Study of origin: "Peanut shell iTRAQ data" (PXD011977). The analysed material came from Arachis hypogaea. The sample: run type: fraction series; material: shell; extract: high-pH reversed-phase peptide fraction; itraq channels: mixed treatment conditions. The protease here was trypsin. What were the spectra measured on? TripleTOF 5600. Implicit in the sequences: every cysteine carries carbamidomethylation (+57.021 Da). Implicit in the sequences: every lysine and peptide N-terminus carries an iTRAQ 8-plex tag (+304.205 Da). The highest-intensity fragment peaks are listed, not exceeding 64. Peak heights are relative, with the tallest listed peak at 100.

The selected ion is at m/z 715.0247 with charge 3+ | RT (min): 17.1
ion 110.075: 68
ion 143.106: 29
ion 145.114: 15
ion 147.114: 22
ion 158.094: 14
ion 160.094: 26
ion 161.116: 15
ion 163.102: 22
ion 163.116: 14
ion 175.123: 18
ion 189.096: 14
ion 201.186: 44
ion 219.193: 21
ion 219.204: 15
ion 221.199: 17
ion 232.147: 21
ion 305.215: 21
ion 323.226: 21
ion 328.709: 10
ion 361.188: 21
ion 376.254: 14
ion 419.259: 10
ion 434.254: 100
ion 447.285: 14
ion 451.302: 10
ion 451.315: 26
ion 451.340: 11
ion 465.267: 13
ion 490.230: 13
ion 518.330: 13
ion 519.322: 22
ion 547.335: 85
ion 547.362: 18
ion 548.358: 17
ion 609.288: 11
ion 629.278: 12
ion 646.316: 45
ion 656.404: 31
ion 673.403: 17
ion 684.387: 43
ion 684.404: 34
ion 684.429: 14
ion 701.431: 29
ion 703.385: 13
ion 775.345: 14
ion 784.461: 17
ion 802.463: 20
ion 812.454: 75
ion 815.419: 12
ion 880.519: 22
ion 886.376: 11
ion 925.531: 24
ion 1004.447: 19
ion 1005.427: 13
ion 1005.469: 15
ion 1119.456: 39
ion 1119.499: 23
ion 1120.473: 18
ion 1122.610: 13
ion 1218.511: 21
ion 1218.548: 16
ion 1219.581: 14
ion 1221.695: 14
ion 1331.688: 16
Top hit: ELHQLVDTQEGVEEGR
Probability correct: 99%
Could also be: none
PTMs: only the fixed ones; Formula: C83[13C]7H147N26[15N]O33; Theoretical neutral mass: 2142.0860 Da; Error: -15.7 ppm; Matched intensity: 38%; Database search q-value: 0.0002; Precursor neutral mass: 2142.052 Da
Peak identities: y1-NH3 at 158.094, y3 at 361.188, b1 at 434.254, y4 at 490.230, b2 at 547.335, y6-NH3 at 629.278, y6 at 646.316, a3 at 656.404, b3 at 684.404, y7 at 775.345, a4 at 784.461, b4 at 812.454, y8-NH3 at 886.376, b5 at 925.531, y9 at 1004.447, y10 at 1119.499, b7-NH3 at 1122.610, y11 at 1218.548